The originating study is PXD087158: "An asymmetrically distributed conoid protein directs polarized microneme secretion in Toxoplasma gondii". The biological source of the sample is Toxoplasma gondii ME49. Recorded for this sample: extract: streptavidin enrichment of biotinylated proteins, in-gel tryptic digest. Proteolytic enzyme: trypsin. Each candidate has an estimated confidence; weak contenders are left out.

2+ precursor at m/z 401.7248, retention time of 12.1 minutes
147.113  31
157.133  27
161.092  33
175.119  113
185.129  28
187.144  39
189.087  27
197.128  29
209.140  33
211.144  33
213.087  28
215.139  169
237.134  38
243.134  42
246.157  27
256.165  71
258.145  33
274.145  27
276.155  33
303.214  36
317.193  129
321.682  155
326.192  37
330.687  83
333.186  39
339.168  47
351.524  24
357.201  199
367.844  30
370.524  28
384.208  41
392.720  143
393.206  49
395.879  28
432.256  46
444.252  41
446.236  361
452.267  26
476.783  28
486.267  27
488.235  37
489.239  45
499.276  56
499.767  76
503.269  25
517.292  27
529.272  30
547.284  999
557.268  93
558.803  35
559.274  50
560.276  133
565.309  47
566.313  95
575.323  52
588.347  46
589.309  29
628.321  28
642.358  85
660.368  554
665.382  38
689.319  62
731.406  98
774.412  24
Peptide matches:
1) AALTEAAR, probability 0.99
Theoretical neutral mass: 801.4345 Da
Precursor mass error: +0.7 ppm
Cleavages seen: 7 of 7
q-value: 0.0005
Precursor neutral mass: 801.435 Da
Residues the ladder does not order: none
Assigned peaks:
y1: 175.119
y2: 246.157
y3: 317.193
y4: 446.236
y5: 547.284
y5^2: 274.145
y6: 660.368
y6^2: 330.687
y7: 731.406
b3: 256.165
y5-H2O: 529.272
y6-H2O: 642.358
y6-H2O^2: 321.682
y7-H2O^2: 357.201
prec-H2O^2: 392.720
internal AL-CO: 157.133
internal AL: 185.129
internal LT-CO: 187.144
internal LT-H2O: 197.128
internal LT: 215.139